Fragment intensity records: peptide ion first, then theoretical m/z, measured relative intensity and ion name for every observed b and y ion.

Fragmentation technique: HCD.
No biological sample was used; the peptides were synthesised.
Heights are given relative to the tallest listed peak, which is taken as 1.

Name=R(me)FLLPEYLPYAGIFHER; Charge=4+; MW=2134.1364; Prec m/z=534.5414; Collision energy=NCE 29
m/z, интенсивность, отнесение
175.119, 0.03, y1
221.114, 0.01, y3(2+)
294.648, 0.02, y4(2+)
304.162, 0.03, y2
318.192, 0.02, b2
321.210, 0.03, b5(2+)
351.190, 0.01, y5(2+)
363.854, 0.21, y9(3+)
379.701, 0.04, y6(2+)
385.732, 0.02, b6(2+)
401.549, 0.02, y10(3+)
415.219, 0.09, y7(2+)
431.277, 0.23, b3
441.220, 0.08, y3
467.263, 0.03, b7(2+)
496.751, 0.09, y8(2+)
531.268, 0.12, y13(3+)
544.361, 0.53, b4
545.277, 1.00, y9(2+)
588.289, 0.18, y4
601.819, 0.12, y10(2+)
683.351, 0.03, y11(2+)
701.373, 0.03, y5
747.872, 0.01, y12(2+)
758.394, 0.22, y6
770.456, 0.49, b6
796.399, 0.04, y13(2+)
829.432, 0.34, y7
933.519, 0.32, b7
992.495, 0.13, y8
1046.603, 0.04, b8
1089.548, 0.17, y9

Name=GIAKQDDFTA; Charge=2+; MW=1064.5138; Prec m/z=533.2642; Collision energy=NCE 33
m/z, интенсивность, отнесение
171.113, 0.38, b2
191.103, 0.85, y2
242.150, 0.09, b3
364.682, 0.07, b7(2+)
488.740, 0.11, b9(2+)
498.303, 0.10, b5
613.330, 0.18, b6
728.357, 1.00, b7
824.378, 0.05, y7
875.426, 0.63, b8
895.416, 0.21, y8

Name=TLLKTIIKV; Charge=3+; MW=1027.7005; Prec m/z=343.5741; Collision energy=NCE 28
m/z, интенсивность, отнесение
118.086, 0.19, y1
215.139, 0.63, b2
246.181, 1.00, y2
328.223, 0.17, b3
351.250, 0.28, y6(2+)
359.265, 0.52, y3
407.792, 0.33, y7(2+)
456.318, 0.38, b4
464.334, 0.14, y8(2+)
472.349, 0.21, y4
557.366, 0.06, b5
573.397, 0.76, y5
701.492, 0.41, y6
814.576, 0.07, y7

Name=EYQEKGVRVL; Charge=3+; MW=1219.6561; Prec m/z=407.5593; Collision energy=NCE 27
m/z, интенсивность, отнесение
132.102, 0.08, y1
231.170, 0.03, y2
336.232, 0.38, y6(2+)
387.271, 0.33, y3
400.753, 0.26, y7(2+)
464.782, 0.26, y8(2+)
486.340, 0.15, y4
543.361, 1.00, y5
546.314, 0.26, y9(2+)
671.456, 0.10, y6
800.499, 0.05, y7

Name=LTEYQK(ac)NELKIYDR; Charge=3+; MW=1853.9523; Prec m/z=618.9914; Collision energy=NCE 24
m/z, интенсивность, отнесение
175.119, 0.05, y1
215.139, 0.18, b2
344.182, 0.03, b3
404.240, 0.02, y6(2+)
453.209, 0.04, y3
507.245, 0.01, b4
525.783, 0.06, y8(2+)
566.293, 0.05, y4
581.293, 0.10, b9(2+)
610.835, 0.16, y9(2+)
674.865, 0.20, y10(2+)
694.388, 0.03, y5
756.396, 0.60, y11(2+)
820.918, 1.00, y12(2+)
840.928, 0.01, b13(2+)
871.441, 0.48, y13(2+)
1050.558, 0.01, y8

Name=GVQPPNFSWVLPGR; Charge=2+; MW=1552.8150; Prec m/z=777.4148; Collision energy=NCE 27
m/z, интенсивность, отнесение
157.097, 0.05, b2
285.156, 0.07, b3
329.193, 0.13, y3
382.208, 0.01, b4
442.277, 0.05, y4
541.346, 0.02, y5
586.814, 0.03, y10(2+)
635.341, 1.00, y11(2+)
727.425, 0.02, y6
814.457, 0.04, y7
961.525, 0.01, y8
1172.621, 0.05, y10
1225.636, 0.02, b11
1269.674, 0.22, y11

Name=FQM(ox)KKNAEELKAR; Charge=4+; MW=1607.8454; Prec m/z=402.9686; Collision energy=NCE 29
m/z, интенсивность, отнесение
175.119, 0.10, y1
187.629, 0.07, y3(2+)
244.171, 0.98, y4(2+)
246.156, 0.57, y2
276.134, 0.31, b2
308.692, 0.07, y5(2+)
340.183, 0.05, b5(2+)
353.537, 0.09, y9(3+)
373.214, 0.05, y6(2+)
374.251, 0.64, y3
396.235, 0.09, y10(3+)
397.205, 0.03, b6(2+)
408.732, 0.19, y7(2+)
423.170, 0.03, b3
445.247, 1.00, y11(3+)
465.754, 0.29, y8(2+)
487.335, 0.22, y4
487.933, 0.43, y12(3+)
497.245, 0.10, b8(2+)
529.801, 0.17, y9(2+)
561.766, 0.28, b9(2+)
593.849, 0.09, y10(2+)
616.378, 0.16, y5
618.308, 0.03, b10(2+)
745.420, 0.07, y6
816.457, 0.03, y7
930.500, 0.02, y8

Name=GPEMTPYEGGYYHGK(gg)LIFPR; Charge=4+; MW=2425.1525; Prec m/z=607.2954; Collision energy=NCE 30
m/z, интенсивность, отнесение
155.081, 0.05, b2
175.119, 0.05, y1
272.172, 0.09, y2
284.124, 0.15, b3
415.165, 0.06, b4
419.240, 0.20, y3
488.930, 0.02, y11(3+)
507.937, 0.02, y12(3+)
516.212, 0.16, b5
532.324, 0.12, y4
541.317, 0.23, y8(2+)
613.265, 0.19, b6
622.849, 0.16, y9(2+)
637.656, 0.16, y15(3+)
645.408, 0.08, y5
671.339, 0.05, y16(3+)
704.380, 0.14, y10(2+)
732.891, 0.19, y11(2+)
761.402, 1.00, y12(2+)
776.328, 0.12, b7
825.923, 0.47, y13(2+)
887.546, 0.03, y6
907.455, 0.12, y14(2+)
944.568, 0.23, y7
955.981, 0.05, y15(2+)
1081.626, 0.06, y8